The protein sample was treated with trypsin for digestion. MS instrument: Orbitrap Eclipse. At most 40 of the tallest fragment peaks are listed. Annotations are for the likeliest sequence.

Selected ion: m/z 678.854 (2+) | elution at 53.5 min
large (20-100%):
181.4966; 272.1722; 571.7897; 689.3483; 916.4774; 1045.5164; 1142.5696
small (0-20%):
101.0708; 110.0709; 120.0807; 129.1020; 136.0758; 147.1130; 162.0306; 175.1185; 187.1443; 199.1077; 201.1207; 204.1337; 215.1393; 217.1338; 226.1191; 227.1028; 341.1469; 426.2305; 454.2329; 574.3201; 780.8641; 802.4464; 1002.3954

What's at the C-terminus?
It is lysine (K).

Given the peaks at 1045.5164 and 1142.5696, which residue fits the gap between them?
Peak-to-peak difference 97.0532; matches proline (P), residue mass 97.0528.

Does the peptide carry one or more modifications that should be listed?
No modifications to list.

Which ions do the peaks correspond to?
m/z 147.11: y1 +K
m/z 204.13: y2 +G
m/z 574.32: y5 +EQL
m/z 689.35: y6 +D
m/z 916.48: y8 +NI
m/z 1045.52: y9 +E
m/z 1142.57: y10 +P
m/z 571.79: y10 2+
m/z 215.14: b2 +LT
m/z 129.10: y1-H2O
m/z 187.14: a2
m/z 199.11: int. TP
m/z 227.10: int. PE
m/z 341.15: int. PEN
m/z 454.23: int. PENI
m/z 101.07: Imm-Q

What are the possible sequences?
- LTPENIDEQLGK | 0.99

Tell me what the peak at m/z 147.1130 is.
What appears at m/z 147.1130 is y1, namely the last residue (K), charge 1+.